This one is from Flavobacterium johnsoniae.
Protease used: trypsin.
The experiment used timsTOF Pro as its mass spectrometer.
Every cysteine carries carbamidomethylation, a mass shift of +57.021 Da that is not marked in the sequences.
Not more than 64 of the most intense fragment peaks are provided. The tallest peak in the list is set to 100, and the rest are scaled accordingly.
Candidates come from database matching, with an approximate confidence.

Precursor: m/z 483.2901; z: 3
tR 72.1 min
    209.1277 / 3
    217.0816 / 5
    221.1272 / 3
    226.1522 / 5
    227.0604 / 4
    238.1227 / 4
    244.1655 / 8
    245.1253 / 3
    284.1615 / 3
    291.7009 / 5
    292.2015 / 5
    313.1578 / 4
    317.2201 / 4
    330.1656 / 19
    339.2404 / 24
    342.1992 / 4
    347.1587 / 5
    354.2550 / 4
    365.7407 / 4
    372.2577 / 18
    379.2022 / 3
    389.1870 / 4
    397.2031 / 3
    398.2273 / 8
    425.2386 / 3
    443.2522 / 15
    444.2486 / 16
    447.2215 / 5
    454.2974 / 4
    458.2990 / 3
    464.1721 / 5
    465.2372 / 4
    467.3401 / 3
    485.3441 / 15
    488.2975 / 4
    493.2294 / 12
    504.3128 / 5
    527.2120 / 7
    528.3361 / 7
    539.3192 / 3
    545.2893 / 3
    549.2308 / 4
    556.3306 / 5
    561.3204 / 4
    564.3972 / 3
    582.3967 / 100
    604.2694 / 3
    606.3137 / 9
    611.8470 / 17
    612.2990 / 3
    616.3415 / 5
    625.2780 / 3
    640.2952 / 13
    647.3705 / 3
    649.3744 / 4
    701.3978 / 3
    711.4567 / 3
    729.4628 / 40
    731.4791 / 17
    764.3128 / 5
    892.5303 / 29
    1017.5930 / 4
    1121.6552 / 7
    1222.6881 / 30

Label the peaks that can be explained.
582.3967  y5
729.4628  y6
892.5303  y7
339.2404  internal PIK
330.1656  internal ITD
372.2577  y3
485.3441  y4
443.2522  b4
493.2294  internal TDIY
244.1655  y2
528.3361  a5
217.0816  internal TD
556.3306  b5
291.7009  y5 2+
425.2386  b4-H2O
701.3978  b6-H2O

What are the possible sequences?
LITDIYFPIKPK
Probability correct: 0.99

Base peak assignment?
The peak at m/z 582.3967 comes from y5, that is, the last 5 residues (PIKPK), charge 1+.